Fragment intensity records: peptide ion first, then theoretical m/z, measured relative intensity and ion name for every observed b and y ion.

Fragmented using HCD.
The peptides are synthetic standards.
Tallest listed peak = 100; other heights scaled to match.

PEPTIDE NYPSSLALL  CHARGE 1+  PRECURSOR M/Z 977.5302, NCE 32
245.186 19 y(2)
278.114 70 b(2)
375.166 46 b(3)
549.230 11 b(5)
662.314 41 b(6)
700.424 100 y(7)
733.352 87 b(7)
846.436 46 b(8)
863.487 20 y(8)

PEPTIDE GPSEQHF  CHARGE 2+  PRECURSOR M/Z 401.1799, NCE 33
155.081 47 b(2)
166.086 14 y(1)
242.114 8 b(3)
303.145 100 y(2)
372.669 20 y(6)^2
431.204 16 y(3)
560.246 10 y(4)
647.278 80 y(5)

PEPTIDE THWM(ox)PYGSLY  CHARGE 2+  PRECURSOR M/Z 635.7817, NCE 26
182.081 100 y(1)
239.114 11 b(2)
295.165 42 y(2)
382.197 4 y(3)
416.676 11 b(6)^2
425.193 10 b(3)
439.219 5 y(4)
445.187 14 b(7)^2
488.703 42 b(8)^2
545.245 8 b(9)^2
572.229 66 b(4)
602.282 1 y(5)
669.281 2 b(5)
699.335 33 y(6)
832.345 26 b(6)
889.366 24 b(7)
976.398 92 b(8)
1032.450 1 y(8)
1089.482 75 b(9)

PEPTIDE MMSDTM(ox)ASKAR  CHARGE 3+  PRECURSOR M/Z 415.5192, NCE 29
175.119 28 y(1)
246.156 19 y(2)
263.088 11 b(2)
266.664 2 y(5)^2
340.181 19 y(6)^2
374.251 18 y(3)
390.705 68 y(7)^2
448.219 24 y(8)^2
461.283 58 y(4)
491.735 92 y(9)^2
532.320 100 y(5)
557.255 38 y(10)^2
679.356 24 y(6)
780.403 17 y(7)
895.430 13 y(8)
982.462 11 y(9)

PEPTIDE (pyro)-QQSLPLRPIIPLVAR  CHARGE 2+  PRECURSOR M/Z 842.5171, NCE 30
175.119 86 y(1)
246.156 10 y(2)
327.130 41 b(3)
440.214 21 b(4)
555.361 24 y(5)
565.340 8 b(10)^2
613.866 9 b(11)^2
622.914 12 y(11)^2
668.445 6 y(6)
679.456 17 y(12)^2
722.972 5 y(13)^2
806.452 40 b(7)
878.582 100 y(8)
1016.589 9 b(9)
1129.673 63 b(10)
1339.810 23 b(12)
1438.878 12 b(13)
1509.915 33 b(14)

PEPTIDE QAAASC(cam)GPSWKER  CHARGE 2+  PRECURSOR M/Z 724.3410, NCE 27
175.119 20 y(1)
200.103 35 b(2)
271.140 40 b(3)
304.162 20 y(2)
342.177 15 b(4)
432.257 20 y(3)
510.240 15 y(8)^2
553.756 35 y(9)^2
589.275 15 y(10)^2
618.336 10 y(4)
624.793 75 y(11)^2
660.312 60 y(12)^2
802.421 35 y(6)
859.442 75 y(7)
1019.473 65 y(8)
1106.505 100 y(9)
1177.542 55 y(10)
1248.579 40 y(11)